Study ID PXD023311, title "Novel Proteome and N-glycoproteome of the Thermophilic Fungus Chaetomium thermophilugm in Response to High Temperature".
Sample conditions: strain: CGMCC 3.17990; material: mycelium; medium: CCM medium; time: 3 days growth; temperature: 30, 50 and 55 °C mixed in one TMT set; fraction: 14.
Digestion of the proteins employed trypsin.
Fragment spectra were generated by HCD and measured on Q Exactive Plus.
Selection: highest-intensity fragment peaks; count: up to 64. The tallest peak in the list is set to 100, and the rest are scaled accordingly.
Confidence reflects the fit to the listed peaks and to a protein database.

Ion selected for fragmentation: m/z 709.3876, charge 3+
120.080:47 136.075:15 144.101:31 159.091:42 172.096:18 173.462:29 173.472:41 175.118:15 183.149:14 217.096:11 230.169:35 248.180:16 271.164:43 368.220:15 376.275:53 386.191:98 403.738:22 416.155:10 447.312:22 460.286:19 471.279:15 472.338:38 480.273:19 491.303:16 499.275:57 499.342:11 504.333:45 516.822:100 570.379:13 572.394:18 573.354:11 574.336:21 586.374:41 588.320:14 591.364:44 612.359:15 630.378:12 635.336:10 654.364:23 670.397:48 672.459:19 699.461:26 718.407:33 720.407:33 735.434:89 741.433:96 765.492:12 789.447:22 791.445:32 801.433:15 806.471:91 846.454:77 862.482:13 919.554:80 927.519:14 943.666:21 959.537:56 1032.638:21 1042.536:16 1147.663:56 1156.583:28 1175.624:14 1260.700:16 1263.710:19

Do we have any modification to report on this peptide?
Yes. Modification entry: a TMT 6/10/11-plex tag on the N-terminus and a TMT 6/10/11-plex tag on K16.

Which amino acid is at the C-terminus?
K (lysine).

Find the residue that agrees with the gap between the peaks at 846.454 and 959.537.
The gap amounts to 113.083; the matching residue is leucine or isoleucine (L/I) at residue mass 113.084.

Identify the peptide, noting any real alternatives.
  [TMT6plex]-TLWTDIFSAAAESGAK[TMT6plex] (prob. 0.99)

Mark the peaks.
* 376.28 = y(1)
* 447.31 = y(2)
* 504.33 = y(3)
* 591.36 = y(4)
* 720.41 = y(5)
* 791.45 = y(6)
* 862.48 = y(7)
* 630.38 = b(3)
* 846.45 = b(5)
* 959.54 = b(6)
* 573.35 = y(4)-H2O
* 574.34 = y(4)-NH3
* 1175.62 = b(8)-H2O
* 120.08 = immonium F
* 159.09 = immonium W
* 230.17 = cleaved tag

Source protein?
Homoserine dehydrogenase (CTHT_0043810, G0S8X8, Chaetomium thermophilum), residues 128 to 143.

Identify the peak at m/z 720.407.
Identity of m/z 720.407: y(5) - the last 5 residues (ESGAK), charge 1+.